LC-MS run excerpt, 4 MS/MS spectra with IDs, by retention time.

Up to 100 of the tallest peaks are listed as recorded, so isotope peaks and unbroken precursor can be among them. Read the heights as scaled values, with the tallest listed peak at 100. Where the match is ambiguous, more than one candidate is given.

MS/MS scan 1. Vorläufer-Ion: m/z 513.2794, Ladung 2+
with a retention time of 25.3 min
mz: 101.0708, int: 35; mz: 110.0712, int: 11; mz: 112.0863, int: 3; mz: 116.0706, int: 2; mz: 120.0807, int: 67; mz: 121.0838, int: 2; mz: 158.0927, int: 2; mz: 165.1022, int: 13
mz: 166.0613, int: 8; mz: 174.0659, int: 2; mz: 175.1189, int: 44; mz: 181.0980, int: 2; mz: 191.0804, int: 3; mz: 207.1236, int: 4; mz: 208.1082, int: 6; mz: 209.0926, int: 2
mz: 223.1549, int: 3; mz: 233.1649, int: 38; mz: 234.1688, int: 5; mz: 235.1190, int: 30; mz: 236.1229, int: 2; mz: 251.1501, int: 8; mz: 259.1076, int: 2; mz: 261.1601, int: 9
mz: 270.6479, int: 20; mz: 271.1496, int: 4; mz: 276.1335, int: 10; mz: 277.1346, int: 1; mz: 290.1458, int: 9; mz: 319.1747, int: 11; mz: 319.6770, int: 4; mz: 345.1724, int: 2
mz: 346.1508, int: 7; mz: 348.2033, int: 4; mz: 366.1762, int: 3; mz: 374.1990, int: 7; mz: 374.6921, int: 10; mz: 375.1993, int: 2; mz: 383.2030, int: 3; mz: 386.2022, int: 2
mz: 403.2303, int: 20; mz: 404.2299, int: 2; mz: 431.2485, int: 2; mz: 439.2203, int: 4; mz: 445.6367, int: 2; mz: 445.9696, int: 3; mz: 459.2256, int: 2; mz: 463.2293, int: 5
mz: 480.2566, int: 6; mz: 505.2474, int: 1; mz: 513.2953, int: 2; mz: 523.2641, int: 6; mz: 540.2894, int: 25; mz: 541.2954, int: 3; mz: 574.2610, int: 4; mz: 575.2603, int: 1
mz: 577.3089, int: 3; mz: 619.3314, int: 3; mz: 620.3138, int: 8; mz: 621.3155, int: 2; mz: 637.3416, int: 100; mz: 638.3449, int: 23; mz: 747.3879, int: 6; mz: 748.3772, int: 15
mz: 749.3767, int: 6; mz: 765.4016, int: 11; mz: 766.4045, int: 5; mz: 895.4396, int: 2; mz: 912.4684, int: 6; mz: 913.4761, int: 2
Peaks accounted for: y1+ +R 175.1189; y2+ +D 290.1458; y3+ +L 403.2303; y4+ +H 540.2894; y4++ 270.6479; y5+ +P 637.3416; y5++ 319.1747; y6+ +Q 765.4016; y6++ 383.2030; y7+ +F 912.4684; b2+ +LF 261.1601; y1-NH3+ 158.0927; y3-NH3+ 386.2022; y4-NH3+ 523.2641; y5-H2O+ 619.3314; y5-NH3+ 620.3138; y6-H2O+ 747.3879; y6-NH3+ 748.3772; y6-H2O++ 374.1990; y6-NH3++ 374.6921; y7-NH3+ 895.4396; a2+ 233.1649; internal PH-CO 207.1236; internal HL-CO 223.1549; internal PH 235.1190; internal HL 251.1501; internal FQ 276.1335; internal PHL 348.2033; internal HLD 366.1762; internal PHLD 463.2293; imm. Q 101.0708; imm. H 110.0712; imm. R-NH3 112.0863; imm. F 120.0807; imm. F 13C 121.0838; a2+ 13C 234.1688; internal PH 13C 236.1229; y4++ 13C 271.1496; internal FQ 13C 277.1346; y5++ 13C 319.6770; y3+ 13C 404.2299; y4+ 13C 541.2954; y5-NH3+ 13C 621.3155; y5+ 13C 638.3449; y6-NH3+ 13C 749.3767; y6+ 13C 766.4045; y7+ 13C 913.4761
Top hit: LFQPHLDR (very strong, 99%)
Modifications: none | Explained intensity: 88% | Backbone bonds with an ion: 7 of 7 | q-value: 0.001 | Protein's organism: Haloferax volcanii | Order not fixed by the main ion series: none

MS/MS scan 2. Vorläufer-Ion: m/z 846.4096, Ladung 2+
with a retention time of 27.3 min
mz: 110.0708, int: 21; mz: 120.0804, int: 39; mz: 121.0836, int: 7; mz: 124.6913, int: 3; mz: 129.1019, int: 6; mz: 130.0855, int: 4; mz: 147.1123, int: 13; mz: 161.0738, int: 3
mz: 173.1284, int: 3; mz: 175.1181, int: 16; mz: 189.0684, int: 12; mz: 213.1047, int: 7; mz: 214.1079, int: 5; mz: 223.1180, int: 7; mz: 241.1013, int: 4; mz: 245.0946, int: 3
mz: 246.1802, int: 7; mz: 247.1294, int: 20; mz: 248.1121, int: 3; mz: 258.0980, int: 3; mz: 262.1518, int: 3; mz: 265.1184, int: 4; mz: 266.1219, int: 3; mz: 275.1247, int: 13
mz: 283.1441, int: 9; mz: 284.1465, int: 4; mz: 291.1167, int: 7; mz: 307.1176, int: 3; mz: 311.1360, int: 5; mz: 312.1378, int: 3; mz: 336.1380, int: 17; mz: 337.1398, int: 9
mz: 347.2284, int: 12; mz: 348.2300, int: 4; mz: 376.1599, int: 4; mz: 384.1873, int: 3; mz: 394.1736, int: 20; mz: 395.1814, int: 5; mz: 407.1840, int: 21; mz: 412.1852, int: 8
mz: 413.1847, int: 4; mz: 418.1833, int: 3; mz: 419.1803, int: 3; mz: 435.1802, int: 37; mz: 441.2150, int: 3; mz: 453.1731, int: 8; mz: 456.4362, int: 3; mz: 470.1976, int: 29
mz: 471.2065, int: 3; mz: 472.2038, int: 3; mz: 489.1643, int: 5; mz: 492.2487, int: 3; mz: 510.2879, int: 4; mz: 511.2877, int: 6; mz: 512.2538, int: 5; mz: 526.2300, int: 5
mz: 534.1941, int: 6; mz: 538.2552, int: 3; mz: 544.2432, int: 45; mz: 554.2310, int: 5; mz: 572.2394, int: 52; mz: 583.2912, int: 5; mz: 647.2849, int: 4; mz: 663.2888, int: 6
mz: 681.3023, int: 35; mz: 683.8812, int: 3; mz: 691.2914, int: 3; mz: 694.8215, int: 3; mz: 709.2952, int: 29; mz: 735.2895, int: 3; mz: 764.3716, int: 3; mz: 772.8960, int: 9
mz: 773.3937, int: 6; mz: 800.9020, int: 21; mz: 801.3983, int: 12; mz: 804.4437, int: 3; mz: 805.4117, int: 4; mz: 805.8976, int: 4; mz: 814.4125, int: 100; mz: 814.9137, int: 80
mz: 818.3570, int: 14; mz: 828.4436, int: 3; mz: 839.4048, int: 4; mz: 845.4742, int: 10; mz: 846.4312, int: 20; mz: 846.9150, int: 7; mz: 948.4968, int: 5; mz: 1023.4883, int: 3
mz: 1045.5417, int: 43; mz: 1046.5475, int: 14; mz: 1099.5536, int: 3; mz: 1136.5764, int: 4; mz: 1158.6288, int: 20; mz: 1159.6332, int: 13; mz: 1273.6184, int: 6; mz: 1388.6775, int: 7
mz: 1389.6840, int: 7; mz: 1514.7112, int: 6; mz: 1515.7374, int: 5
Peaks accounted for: y1+ +R 175.1181; y2+ +S 262.1518; y7+ 804.4437; y9+ +GS 948.4968; y10+ +P 1045.5417; y11+ +L 1158.6288; y13+ +DD 1388.6775; y14++ +R 772.8960; b4+ 534.1941; b5+ +L 647.2849; b10++ 544.2432; y3-NH3+ 376.1599; y14-NH3++ 764.3716; b4-CH4SO+ 470.1976; b10-CH4SO+ 1023.4883; prec-CH4SO++ 814.4125; y14++ 13C 773.3937; prec-CH4SO++ 13C 814.9137; y10+ 13C 1046.5475; y11+ 13C 1159.6332; y13+ 13C 1389.6840
Top hit: M(+15.99)RDDLPGSAQIVMSR (very strong, 99%)
Modifications: oxidation on M1 | Explained intensity: 38% | Backbone bonds with an ion: 9 of 14 | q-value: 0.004 | Protein's organism: Haloferax volcanii | Order not fixed by the main ion series: G7-S8, A9-Q10, I11-M13

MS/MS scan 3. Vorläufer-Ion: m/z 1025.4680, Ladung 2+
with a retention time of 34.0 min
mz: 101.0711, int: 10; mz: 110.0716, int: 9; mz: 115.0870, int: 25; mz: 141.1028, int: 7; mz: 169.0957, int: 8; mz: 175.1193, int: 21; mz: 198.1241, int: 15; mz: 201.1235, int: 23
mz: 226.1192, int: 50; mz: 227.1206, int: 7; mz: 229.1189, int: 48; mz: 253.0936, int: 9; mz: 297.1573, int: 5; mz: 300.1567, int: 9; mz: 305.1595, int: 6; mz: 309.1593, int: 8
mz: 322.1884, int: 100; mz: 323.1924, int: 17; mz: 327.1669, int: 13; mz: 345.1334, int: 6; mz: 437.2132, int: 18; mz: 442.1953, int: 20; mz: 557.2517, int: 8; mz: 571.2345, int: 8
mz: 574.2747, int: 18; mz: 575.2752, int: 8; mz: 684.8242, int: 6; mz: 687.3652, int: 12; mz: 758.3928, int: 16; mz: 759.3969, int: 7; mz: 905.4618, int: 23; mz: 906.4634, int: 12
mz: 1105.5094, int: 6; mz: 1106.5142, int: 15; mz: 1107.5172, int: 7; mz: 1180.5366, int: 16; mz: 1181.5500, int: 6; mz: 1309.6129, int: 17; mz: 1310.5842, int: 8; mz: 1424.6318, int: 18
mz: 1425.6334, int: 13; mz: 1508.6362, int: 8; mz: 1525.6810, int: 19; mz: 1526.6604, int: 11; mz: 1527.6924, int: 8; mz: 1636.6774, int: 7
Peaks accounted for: y1+ +R 175.1193; y2+ +F 322.1884; y3+ +D 437.2132; y4+ +H 574.2747; y5+ +L 687.3652; y6+ +A 758.3928; y7+ +F 905.4618; y9+ +GW(+31.99) 1180.5366; y10+ +E 1309.6129; y11+ +D 1424.6318; y12+ +T 1525.6810; b2+ +VE 229.1189; b3+ +A 300.1567; y2-NH3+ 305.1595; y4-NH3+ 557.2517; y8-H2O+ 1105.5094; y8-NH3+ 1106.5142; y12-NH3+ 1508.6362; y13-NH3+ 1636.6774; a2+ 201.1235; internal AP-CO 141.1028; internal AP 169.0957; internal PQ-CO 198.1241; internal PQ 226.1192; internal HD 253.0936; internal APQ 297.1573; internal PQT-H2O 309.1593; internal PQT 327.1669; internal PQTD 442.1953; internal PQTDE 571.2345; imm. Q 101.0711; imm. H 110.0716; internal PQ 13C 227.1206; y2+ 13C 323.1924; y4+ 13C 575.2752; y6+ 13C 759.3969; y7+ 13C 906.4634; y8-NH3+ 13C 1107.5172; y9+ 13C 1181.5500; y11+ 13C 1425.6334
Top hit: VEAPQTDEGW(+31.99)FALHDFR (strong, 90%)
Modifications: dioxidation on W10 | Explained intensity: 91% | Backbone bonds with an ion: 13 of 16 | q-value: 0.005 | Order not fixed by the main ion series: V1-E2, P4-Q5, G9-W10

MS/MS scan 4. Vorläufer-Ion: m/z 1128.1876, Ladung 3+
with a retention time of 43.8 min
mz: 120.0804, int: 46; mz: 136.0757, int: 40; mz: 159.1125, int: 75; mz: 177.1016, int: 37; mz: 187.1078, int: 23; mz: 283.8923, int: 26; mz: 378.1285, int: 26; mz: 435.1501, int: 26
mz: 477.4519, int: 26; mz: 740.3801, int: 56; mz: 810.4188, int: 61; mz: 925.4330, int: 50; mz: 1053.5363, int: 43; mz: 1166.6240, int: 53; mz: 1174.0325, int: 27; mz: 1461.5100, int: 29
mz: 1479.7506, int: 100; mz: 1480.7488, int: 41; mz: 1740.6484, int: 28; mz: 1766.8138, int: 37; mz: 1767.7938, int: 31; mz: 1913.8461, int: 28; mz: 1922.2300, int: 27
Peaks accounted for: y6+ 810.4188; y8+ +KD 1053.5363; y9+ +I 1166.6240; y12+ +PTD 1479.7506; y12++ 740.3801; y15+ +GDD 1766.8138; b2+ +SV 187.1078; a2+ 159.1125; internal FDD 378.1285; internal GFDD 435.1501; imm. F 120.0804; imm. Y 136.0757; y12+ 13C 1480.7488
Top hit: SVGFDDYEWGVTLFGDDPTDIKDIVYEMR (strong, 90%)
Modifications: none | Explained intensity: 67% | Backbone bonds with an ion: 6 of 28 | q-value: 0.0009 | Order not fixed by the main ion series: S1-V2, G3-F14, G15-D17, P18-D20, K22-D23, I24-R29

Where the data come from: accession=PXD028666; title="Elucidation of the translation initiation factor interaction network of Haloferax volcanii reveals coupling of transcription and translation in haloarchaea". In terms of species, the sample is from Haloferax volcanii. Nickel-chelating Sepharose affinity eluates dialyzed, trypsin digested, C18 desalted; nanoLC on 50 cm C18 column, Orbitrap Velos Pro, data-dependent CID or HCD MS/MS; Proteome Discoverer SEQUEST search. Recorded for this sample: material: cytoplasmic extract, nickel affinity eluate; extract: His6-tag co-affinity isolation, tryptic digest. The digest was prepared with trypsin. Acquisition details: instrument LTQ Orbitrap Velos, fragmentation HCD.